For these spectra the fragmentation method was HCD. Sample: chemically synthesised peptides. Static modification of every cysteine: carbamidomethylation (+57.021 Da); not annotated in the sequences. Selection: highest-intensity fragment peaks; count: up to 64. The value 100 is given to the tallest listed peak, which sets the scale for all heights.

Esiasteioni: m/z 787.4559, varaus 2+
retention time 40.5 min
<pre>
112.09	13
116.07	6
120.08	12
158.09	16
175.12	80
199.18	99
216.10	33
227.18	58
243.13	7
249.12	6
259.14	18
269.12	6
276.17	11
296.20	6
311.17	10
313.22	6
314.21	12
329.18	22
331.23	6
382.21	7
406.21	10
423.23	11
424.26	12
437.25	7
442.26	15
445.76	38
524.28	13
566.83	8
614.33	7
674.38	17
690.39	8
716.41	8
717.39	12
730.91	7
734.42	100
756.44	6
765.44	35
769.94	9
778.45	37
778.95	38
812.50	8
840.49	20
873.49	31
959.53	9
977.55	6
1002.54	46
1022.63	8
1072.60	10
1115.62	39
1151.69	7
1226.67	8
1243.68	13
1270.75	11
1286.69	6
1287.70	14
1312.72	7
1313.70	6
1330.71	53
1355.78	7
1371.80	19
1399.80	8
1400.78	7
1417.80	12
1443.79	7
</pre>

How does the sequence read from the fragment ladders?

A neutral mass of 1572.897 Da follows from the precursor at m/z 787.4559 with charge 2+.

We read the y series from the C-terminus, starting from water plus a proton (19.018):
y1 175.12: +156.10 = R
y2 276.17: +101.05 = T
y3 423.23: +147.06 = F
y4 524.28: +101.05 = T
y6 734.42: +210.14 = a gap that could be L/I + P
Last y -> MH+ (whole peptide): 839.48 = a stretch that the mass alone does not identify

b ions, from the N-terminus, starting at a proton (1.007):
b2 227.18: +226.17 = tentatively L/I + L/I
b3 314.21: +87.03 = S
b4 442.26: +128.05 = Q
b(n) 840.49: +398.23 = a stretch that the mass alone does not identify
b(n) 1151.69: +311.20 = a stretch that the mass alone does not identify
b(n) 1399.80: +248.11 = a gap that could be F + T
MH+ less water exceeds the last b ion by 156.09, corresponding to R

That gives [226.17 Da]SQ[398.23 Da][210.14 Da]TFTR; these steps do not settle the rest.

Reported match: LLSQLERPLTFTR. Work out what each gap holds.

- LL: calculated 226.168, observed 226.17
- LER: calculated 398.228, observed 398.23
- PL: calculated 210.137, observed 210.14
The peptide's calculated mass is 1572.899 Da.

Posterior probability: 99%
Matched peaks: [(112.09, "Imm-R-NH3"), (120.08, "Imm-F"), (158.09, "y1-NH3"), (175.12, "y1"), (199.18, "a2"), (216.10, "SQ internal"), (227.18, "b2"), (243.13, "LE internal"), (249.12, "TF internal"), (259.14, "y2-NH3"), (276.17, "y2"), (296.20, "b3-H2O"), (311.17, "LSQ-H2O internal"), (314.21, "b3"), (329.18, "LSQ internal"), (406.21, "y3-NH3"), (423.23, "y3"), (424.26, "b4-H2O"), (437.25, "y7-NH3++"), (442.26, "b4"), (445.76, "y7++"), (524.28, "y4"), (566.83, "y9++"), (674.38, "y11++"), (716.41, "y6-H2O"), (717.39, "y6-NH3"), (730.91, "y12++"), (734.42, "y6"), (778.45, "precursor-H2O++"), (778.95, "precursor-NH3++"), (812.50, "a7"), (840.49, "b7"), (873.49, "y7-NH3"), (1002.54, "y8-NH3"), (1115.62, "y9-NH3"), (1151.69, "b10"), (1243.68, "y10-NH3"), (1330.71, "y11-NH3"), (1371.80, "a12"), (1399.80, "b12"), (1443.79, "y12-NH3")]